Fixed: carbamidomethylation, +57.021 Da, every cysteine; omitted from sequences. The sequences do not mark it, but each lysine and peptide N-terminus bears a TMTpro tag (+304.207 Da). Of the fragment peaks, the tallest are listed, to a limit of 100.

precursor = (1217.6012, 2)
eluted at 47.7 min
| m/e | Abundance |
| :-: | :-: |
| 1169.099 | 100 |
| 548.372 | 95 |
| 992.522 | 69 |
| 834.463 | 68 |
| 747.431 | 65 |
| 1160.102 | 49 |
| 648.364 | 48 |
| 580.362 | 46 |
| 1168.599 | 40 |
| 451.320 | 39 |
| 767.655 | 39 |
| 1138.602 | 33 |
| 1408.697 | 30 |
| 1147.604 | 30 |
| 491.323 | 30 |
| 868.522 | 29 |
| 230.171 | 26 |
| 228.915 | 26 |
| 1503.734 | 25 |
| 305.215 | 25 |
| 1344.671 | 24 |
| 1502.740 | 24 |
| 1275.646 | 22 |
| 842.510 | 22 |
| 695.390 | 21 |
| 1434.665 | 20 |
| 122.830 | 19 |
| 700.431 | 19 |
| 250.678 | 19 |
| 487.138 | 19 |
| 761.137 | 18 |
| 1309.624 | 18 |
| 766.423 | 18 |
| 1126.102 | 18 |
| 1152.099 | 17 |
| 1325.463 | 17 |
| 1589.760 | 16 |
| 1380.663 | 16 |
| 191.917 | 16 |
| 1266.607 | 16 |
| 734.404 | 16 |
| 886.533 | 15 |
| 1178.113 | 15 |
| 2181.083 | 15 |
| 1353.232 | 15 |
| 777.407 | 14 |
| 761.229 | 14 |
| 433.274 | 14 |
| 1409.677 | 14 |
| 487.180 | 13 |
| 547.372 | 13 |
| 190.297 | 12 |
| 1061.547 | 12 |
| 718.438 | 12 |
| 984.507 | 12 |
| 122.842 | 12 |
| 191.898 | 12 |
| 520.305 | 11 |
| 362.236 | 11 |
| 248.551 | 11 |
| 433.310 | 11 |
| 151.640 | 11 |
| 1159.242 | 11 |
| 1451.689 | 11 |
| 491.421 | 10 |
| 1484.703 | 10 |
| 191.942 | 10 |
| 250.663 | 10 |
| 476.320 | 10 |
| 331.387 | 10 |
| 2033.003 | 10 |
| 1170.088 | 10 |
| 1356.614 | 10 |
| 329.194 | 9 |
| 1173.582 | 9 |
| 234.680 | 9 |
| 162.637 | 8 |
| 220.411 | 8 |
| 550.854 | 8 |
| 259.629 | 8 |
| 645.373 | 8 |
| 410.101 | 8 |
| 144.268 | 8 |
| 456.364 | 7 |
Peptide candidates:
  GASQVSPSEQS(+79.97)PEADEK: 90%
Modified residues: phosphorylation on S11
Precursor error: +13.2 ppm
Bonds covered: 12 of 16
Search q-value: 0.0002
Protein's organism: Mus musculus
Peak labels: 305.215 [tag ion]; 362.236 [b1]; 433.274 [b2]; 433.310 [y1-H2O]; 451.320 [y1]; 520.305 [b3]; 580.362 [y2]; 648.364 [b4]; 695.390 [y3]; 747.431 [b5]; 766.423 [y4]; 834.463 [b6]; 992.522 [y6]; 1061.547 [y7-H3PO4]; 1168.599 [prec-H3PO4(2+)]; 1169.099 [prec-H3PO4(2+) 13C]; 1275.646 [b10]; 1344.671 [b11-H3PO4]; 1502.740 [y11-H3PO4]; 1503.734 [y11-H3PO4 13C]; 1589.760 [y12-H3PO4]

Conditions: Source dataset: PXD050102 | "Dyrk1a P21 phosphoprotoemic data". Biological source: Mus musculus. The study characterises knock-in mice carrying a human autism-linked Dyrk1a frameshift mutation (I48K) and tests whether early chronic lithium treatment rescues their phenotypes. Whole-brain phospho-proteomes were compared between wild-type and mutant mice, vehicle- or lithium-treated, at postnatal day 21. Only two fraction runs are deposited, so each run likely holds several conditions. Sample conditions: material: whole brain; time: postnatal day 21; extract: phosphopeptide immunoaffinity enrichment. The proteins were cleaved with trypsin. Instrument = Orbitrap Fusion; fragmentation = HCD.